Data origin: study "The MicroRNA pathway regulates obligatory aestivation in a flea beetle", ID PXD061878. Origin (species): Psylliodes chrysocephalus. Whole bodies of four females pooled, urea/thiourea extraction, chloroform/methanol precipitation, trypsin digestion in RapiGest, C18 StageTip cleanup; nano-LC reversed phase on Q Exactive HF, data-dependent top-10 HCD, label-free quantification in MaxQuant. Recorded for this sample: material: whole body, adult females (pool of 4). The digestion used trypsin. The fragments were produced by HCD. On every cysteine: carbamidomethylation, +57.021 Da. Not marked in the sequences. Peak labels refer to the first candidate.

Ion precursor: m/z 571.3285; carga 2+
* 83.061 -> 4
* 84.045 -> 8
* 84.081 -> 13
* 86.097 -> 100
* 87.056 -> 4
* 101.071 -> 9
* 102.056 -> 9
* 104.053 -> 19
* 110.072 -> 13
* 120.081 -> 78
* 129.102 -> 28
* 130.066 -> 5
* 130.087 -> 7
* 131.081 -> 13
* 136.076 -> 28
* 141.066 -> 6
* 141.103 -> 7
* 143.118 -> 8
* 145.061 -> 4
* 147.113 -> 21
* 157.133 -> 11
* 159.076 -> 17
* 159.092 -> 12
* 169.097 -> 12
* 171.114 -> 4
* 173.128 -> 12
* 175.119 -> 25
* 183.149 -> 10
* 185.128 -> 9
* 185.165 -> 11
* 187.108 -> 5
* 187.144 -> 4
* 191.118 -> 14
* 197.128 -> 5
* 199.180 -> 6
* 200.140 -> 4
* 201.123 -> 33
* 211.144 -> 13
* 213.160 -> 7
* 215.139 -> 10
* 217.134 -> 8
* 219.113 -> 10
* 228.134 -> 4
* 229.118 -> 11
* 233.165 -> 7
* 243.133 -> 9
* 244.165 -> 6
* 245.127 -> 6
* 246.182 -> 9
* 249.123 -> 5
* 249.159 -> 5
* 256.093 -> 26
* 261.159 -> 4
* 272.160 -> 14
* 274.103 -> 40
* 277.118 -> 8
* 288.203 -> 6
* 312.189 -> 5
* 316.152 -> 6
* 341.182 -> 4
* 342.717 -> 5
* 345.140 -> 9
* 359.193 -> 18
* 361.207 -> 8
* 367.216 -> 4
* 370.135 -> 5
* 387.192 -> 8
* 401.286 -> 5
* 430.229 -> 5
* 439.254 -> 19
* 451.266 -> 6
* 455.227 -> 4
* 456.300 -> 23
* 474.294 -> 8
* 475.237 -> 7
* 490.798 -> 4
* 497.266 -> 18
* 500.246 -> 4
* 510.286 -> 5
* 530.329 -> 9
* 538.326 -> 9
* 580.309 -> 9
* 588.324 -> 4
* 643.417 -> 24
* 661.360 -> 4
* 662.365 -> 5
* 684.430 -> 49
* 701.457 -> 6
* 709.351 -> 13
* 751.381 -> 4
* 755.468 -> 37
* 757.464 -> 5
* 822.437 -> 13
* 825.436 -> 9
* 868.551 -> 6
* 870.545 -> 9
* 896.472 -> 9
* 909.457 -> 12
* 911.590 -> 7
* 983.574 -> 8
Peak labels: {"147.113": "y_1", "246.182": "y_2", "361.207": "y_3", "474.294": "y_4", "684.430": "y_6", "342.717": "y_6^2", "755.468": "y_7", "868.551": "y_8", "983.574": "y_9", "159.076": "b_2", "274.103": "b_3", "387.192": "b_4", "896.472": "b_9", "129.102": "y_1-18", "130.087": "y_1-17", "141.066": "b_2-18", "256.093": "b_3-18", "131.081": "a_2", "359.193": "a_4", "316.152": "internal-SDI", "439.254": "internal-PLLD", "538.326": "internal-PLLDV", "84.081": "immonium K-17", "86.097": "immonium L/I"}
Best match: ASDIAPLLDVK - high, 99%
PTMs: none; Molecular formula: C51H88N12O17; Calculated mass: 1140.6390 Da; Error: +3.0 ppm; Explained intensity: 39%; Cleavages seen: 8 of 10; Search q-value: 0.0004; Protein match: Apolipophorin (PSYICH_LOCUS3168, A0A9P0CET2); Organism: Psylliodes chrysocephalus; Measured neutral mass: 1140.642 Da